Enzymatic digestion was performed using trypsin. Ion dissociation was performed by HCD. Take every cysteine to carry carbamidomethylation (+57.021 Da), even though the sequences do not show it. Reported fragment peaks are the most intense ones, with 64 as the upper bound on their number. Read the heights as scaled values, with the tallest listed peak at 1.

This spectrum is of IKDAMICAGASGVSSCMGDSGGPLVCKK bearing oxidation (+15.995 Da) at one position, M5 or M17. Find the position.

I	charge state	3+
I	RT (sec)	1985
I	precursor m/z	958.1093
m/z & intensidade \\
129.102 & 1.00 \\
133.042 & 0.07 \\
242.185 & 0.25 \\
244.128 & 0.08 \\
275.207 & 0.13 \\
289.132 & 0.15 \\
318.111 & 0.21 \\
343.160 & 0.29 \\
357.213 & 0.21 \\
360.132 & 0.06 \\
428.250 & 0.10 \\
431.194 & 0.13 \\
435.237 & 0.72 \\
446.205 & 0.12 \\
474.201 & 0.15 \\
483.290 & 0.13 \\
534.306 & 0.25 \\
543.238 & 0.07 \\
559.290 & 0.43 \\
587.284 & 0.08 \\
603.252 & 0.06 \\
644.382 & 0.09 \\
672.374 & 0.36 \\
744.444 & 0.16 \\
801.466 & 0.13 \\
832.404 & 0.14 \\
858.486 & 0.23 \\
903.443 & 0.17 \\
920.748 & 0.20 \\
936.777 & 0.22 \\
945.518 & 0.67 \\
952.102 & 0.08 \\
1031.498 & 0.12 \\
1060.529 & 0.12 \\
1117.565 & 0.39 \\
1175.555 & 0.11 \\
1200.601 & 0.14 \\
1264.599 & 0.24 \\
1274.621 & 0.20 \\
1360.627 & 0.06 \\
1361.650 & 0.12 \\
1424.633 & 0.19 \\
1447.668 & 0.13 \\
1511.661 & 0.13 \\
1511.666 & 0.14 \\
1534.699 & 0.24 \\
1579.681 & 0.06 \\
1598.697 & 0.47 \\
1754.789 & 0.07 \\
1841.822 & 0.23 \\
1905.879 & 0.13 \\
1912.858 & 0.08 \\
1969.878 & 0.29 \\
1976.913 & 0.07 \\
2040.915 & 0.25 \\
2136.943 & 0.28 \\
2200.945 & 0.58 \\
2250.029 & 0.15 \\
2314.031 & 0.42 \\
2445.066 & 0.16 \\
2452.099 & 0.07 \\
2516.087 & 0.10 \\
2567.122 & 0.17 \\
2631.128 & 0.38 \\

With the modification at M17, the peptide reads IKDAMICAGASGVSSCM[+15.9949]GDSGGPLVCKK. Placement on M17 fits y15 at 1598.697, y22 at 2200.945 and y23 at 2314.031; placement on M5 does not.

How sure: 99%
Ion assignments:
129.102 → y1-H2O
435.237 → y3
945.518 → y9
2200.945 → y22
1598.697 → y15
559.290 → b5
2314.031 → y23
1117.565 → y11
2631.128 → y26
672.374 → b6
1969.878 → y20
2136.943 → y22-CH4SO
534.306 → y4
2040.915 → y21
242.185 → b2
1264.599 → y12
1534.699 → y15-CH4SO
858.486 → y8
1841.822 → y18
936.777 → p-CH4SO³⁺
318.111 → internal DAM
357.213 → b3
1274.621 → b13
1424.633 → y13
903.443 → b8
2567.122 → y26-CH4SO
2445.066 → y24
744.444 → y6
2250.029 → y23-CH4SO
289.132 → internal CK
1511.666 → y14
1200.601 → y12-CH4SO
832.404 → b7
431.194 → internal DAMI
275.207 → y2
801.466 → y7
1905.879 → y20-CH4SO
1447.668 → y14-CH4SO
446.205 → internal KDAM
1361.650 → b14
1031.498 → b10
1175.555 → b12
428.250 → b4
2516.087 → y25
644.382 → a6
952.102 → p-H2O³⁺
244.128 → internal KD
1912.858 → y19
1754.789 → y17
1976.913 → y21-CH4SO
2452.099 → y25-CH4SO
133.042 → imm. C(cam)
360.132 → internal CAGA
1360.627 → y13-CH4SO